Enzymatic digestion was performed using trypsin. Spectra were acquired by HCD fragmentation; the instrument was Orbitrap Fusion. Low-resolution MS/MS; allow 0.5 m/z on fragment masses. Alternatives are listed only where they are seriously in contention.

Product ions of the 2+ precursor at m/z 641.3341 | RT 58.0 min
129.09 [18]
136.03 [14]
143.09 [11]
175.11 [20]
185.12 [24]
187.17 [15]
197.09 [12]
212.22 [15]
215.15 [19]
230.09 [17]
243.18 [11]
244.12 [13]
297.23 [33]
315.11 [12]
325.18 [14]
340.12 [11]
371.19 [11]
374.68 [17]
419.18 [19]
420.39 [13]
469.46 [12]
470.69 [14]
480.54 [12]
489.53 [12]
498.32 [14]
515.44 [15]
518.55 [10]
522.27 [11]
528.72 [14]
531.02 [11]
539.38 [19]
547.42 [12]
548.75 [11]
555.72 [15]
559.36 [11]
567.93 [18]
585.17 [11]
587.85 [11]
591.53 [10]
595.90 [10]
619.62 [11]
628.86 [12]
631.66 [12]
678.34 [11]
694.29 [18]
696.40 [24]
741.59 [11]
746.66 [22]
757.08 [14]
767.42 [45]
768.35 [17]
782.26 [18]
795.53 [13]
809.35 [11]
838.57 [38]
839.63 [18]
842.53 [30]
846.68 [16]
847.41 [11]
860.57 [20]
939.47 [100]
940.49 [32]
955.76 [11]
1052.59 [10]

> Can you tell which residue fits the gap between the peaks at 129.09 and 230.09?
The residue mass of threonine (T) is 101.05, which matches the gap of 101.00.

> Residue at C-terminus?
The residue is arginine (R).

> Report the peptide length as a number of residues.
Peptide length = 12 residues.

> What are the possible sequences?
  AGTITAAC[Propionamide]FLSR 90%

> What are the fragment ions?
ion	m/z
b2+	129.09
y1+	175.11
b3+	230.09
y2-H2O+	244.12
b4-H2O+	325.18
b6+	515.44
y4+	522.27
y5-H2O+	678.34
y5+	696.40
y6+	767.42
y6+ isotope	768.35
y7+	838.57
y7+ isotope	839.63
y8+	939.47
y8+ isotope	940.49
y9+	1052.59

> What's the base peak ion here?
It is y8+ at m/z 939.47: the last 8 residues (TAACFLSR), charge 1+.

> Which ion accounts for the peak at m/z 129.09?
Assignment for m/z 129.09: b2+, i.e. the first 2 residues (AG), charge 1+.

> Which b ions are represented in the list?
b2, b3 and b6.

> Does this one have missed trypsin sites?
None were missed.